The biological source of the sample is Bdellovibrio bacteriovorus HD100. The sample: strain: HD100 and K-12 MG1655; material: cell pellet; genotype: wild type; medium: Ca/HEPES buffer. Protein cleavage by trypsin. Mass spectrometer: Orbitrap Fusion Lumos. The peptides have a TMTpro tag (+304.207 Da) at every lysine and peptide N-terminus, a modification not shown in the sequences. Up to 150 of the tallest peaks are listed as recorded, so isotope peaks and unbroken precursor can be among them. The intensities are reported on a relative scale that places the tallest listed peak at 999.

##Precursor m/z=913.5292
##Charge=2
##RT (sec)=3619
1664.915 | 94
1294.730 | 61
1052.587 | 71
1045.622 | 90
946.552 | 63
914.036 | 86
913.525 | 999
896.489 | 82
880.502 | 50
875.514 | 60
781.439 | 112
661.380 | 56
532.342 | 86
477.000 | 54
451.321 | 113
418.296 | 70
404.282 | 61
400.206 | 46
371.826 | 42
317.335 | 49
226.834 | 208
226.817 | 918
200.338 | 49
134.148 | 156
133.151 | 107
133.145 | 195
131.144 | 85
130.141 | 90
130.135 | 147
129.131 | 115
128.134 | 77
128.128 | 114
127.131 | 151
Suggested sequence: VQEITAVSNEK
Estimated confidence: 99%
PTMs: only the fixed ones
Formula: C67[13C]14H138N16[15N]4O26
Calculated mass: 1825.0442 Da
Bond coverage: 8 of 10
From protein: Large Ala/Glu-rich protein (Bd1169, Q6MNR9)
Location: 388-398
Precursor neutral mass: 1825.044 Da
Residues the ladder does not order: S8-E10
Fragment assignments: 451.321 y1, 781.439 y4, 880.502 y5, 1052.587 y7, 1294.730 y9, 404.282 b1, 532.342 b2, 661.380 b3, 875.514 b5, 946.552 b6, 1045.622 b7, 913.525 precursor^2+, 127.131 tag reporter, 128.128 tag reporter, 128.134 tag reporter, 129.131 tag reporter, 130.135 tag reporter, 130.141 tag reporter, 131.144 tag reporter, 133.145 tag reporter, 133.151 tag reporter, 134.148 tag reporter